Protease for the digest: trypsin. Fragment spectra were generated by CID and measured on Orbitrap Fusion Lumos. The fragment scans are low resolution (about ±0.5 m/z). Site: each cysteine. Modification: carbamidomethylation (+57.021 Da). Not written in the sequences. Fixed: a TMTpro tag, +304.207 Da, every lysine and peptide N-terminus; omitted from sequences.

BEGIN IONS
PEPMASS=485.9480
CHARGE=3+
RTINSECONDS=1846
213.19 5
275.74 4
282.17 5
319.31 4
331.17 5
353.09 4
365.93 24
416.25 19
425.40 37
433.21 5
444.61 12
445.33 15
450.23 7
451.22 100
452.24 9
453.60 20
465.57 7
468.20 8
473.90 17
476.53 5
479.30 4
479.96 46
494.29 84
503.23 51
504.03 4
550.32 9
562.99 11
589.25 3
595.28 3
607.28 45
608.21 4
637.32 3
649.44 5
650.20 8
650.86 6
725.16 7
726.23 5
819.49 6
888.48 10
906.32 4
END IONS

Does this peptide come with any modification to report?
No.

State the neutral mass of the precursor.
Neutral mass: 1454.822 Da; formula: (m/z − 1.00728) × 3.

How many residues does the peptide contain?
It has 8 residues.

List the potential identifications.
- QSSPDSVK, firm, 98%

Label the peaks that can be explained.
y1 451.22; y2 550.32; y2^2 275.74; y3 637.32; y3^2 319.31; y5^2 425.40; b3 607.28; b5 819.49; b6 906.32; b6^2 453.60; b7^2 503.23; y5-H2O^2 416.25; b3-H2O 589.25; b6-H2O 888.48; b6-H2O^2 444.61; b7-H2O^2 494.29; p-H2O^3 479.96; y1 iso1 452.24; b3 iso1 608.21

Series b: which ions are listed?
b3, b5, b6 and b7.